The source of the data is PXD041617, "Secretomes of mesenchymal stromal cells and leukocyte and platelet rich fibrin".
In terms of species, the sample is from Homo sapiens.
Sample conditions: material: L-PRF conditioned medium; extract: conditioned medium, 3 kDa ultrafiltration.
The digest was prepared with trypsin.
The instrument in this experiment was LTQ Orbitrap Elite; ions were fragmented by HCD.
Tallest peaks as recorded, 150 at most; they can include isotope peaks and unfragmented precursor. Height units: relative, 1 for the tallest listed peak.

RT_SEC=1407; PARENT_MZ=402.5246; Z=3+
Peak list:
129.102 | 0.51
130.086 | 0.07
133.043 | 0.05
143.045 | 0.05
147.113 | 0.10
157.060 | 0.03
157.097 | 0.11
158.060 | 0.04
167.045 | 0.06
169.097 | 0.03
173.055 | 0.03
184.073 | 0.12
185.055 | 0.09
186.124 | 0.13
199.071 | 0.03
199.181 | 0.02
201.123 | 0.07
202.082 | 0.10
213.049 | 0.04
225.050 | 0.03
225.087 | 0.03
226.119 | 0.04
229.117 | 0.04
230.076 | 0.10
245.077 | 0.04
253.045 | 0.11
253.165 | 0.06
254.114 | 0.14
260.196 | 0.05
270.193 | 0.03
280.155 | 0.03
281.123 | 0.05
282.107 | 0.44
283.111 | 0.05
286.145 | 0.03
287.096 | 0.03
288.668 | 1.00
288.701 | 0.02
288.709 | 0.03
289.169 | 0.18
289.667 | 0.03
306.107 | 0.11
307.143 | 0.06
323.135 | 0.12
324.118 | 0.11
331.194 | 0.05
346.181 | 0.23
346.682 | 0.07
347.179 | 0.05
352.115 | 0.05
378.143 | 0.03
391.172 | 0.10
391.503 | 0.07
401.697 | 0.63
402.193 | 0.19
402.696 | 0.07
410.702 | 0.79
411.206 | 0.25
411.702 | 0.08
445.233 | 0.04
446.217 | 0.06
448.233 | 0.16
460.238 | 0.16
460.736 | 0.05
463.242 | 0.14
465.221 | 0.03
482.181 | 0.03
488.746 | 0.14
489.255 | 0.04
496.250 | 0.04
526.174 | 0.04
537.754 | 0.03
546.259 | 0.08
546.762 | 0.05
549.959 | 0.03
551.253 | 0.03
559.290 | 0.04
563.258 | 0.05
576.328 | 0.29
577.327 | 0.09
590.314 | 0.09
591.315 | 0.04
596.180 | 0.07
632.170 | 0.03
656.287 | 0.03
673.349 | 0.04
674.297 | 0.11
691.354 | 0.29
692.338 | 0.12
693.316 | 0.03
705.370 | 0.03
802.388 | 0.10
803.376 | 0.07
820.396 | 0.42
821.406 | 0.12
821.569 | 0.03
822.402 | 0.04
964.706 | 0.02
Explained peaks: y1 = 147.113, y2 = 307.143, y3 = 463.242, y4 = 576.328, y4(2+) = 288.668, y5 = 691.354, y5(2+) = 346.181, y6 = 820.396, y6(2+) = 410.702, y7(2+) = 460.238, y8(2+) = 488.746, y9(2+) = 546.259, b2 = 230.076, b3 = 287.096, y1-H2O = 129.102, y1-NH3 = 130.086, y3-H2O = 445.233, y3-NH3 = 446.217, y4-NH3(2+) = 280.155, y5-H2O = 673.349, y6-H2O = 802.388, y6-NH3 = 803.376, b2-NH3 = 213.049, a2 = 202.082, int. GV = 157.097, int. DG = 173.055, int. VE-CO = 201.123, int. VE = 229.117, int. ED = 245.077, int. LR = 270.193, C(cam) immonium = 133.043, y4(2+) 13C = 289.169, y4(2+) 13C2 = 289.667, y5(2+) 13C = 346.682, y6(2+) 13C = 411.206, y7(2+) 13C = 460.736, y9(2+) 13C = 546.762, y4 13C = 577.327, y6 13C = 821.406
Candidate sequences:
- NDGVEDLRC[Carbamidomethyl]K (0.99)
Chemical formula: C47H80N16O19S; Explained intensity: 58%; Bonds covered: 9 of 9; Protein match: Glutathione S-transferase P (GSTP1, P09211); Location: 94-103; Protein's organism: Homo sapiens; Measured neutral mass: 1204.552 Da; Peptide ends: one end was not made by the enzyme; Residues the ladder does not order: none